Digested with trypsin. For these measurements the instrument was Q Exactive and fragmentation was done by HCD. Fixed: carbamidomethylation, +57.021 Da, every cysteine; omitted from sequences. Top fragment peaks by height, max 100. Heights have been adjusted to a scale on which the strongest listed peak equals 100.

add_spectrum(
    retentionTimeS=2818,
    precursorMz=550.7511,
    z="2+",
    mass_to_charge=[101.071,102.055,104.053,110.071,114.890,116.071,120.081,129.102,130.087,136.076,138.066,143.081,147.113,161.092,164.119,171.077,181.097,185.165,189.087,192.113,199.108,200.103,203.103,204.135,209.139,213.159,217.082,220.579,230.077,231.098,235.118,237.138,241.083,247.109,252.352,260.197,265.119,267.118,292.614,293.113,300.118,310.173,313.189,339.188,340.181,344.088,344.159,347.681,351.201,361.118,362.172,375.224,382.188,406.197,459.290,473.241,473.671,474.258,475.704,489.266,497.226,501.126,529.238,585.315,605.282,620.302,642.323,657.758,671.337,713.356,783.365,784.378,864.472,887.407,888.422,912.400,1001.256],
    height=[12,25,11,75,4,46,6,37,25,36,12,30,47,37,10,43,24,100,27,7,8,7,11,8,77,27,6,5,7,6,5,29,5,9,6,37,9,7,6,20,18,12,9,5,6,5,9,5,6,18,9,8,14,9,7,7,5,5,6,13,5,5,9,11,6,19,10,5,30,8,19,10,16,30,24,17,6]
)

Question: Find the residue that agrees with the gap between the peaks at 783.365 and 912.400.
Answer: That is a gap of 129.035, so it matches glutamate (E) (residue mass 129.043).

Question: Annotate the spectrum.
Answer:
147.113 y1+ +K
260.197 y2+ +L
375.224 y3+ +D
489.266 y4+ +N
620.302 y5+ +M
783.365 y6+ +Y
912.400 y7+ +E
189.087 b2+ +ST
129.102 y1-H2O+
130.087 y1-NH3+
171.077 b2-H2O+
300.118 b3-H2O+
161.092 a2+
361.118 internal MND
102.055 imm E
104.053 imm M
136.076 imm Y

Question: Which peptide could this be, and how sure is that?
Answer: STEYMNDLK 99%

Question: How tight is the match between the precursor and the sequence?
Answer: That is an error of +1.9 ppm, since the calculated m/z is 550.7501.

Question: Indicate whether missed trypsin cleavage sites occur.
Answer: No, none.

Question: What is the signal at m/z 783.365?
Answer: The annotation at m/z 783.365 is y6+, which stands for the last 6 residues (YMNDLK), charge 1+.